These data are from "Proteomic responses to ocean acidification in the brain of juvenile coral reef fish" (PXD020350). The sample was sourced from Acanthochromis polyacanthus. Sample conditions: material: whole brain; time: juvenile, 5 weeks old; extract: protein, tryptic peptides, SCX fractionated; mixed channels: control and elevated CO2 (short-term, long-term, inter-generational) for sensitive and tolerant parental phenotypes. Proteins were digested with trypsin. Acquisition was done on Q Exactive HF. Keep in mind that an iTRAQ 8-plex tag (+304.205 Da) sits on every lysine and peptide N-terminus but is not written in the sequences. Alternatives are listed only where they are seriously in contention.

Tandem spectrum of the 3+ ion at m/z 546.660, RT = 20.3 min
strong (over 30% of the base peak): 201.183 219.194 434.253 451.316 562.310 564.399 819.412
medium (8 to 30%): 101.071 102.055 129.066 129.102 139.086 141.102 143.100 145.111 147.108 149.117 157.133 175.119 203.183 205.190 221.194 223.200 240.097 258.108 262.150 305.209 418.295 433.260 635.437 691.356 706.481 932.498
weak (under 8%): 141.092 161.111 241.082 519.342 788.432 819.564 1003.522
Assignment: EQEQLAALK [0.99]
Intensity explained: 53% | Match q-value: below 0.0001 | Protein match: ATPase inhibitor, mitochondrial (A0A3Q1F6F6) | Position in protein: 64-72 | Precursor neutral mass: 1636.958 Da
Explained peaks:
101.07: Imm-Q
102.06: Imm-E
240.10: int. QE-H2O
258.11: int. QE
434.25: b1
451.32: y1
562.31: b2
564.40: y2
635.44: y3
691.36: b3
706.48: y4
819.41: b4
819.56: y5
932.50: b5
1003.52: b6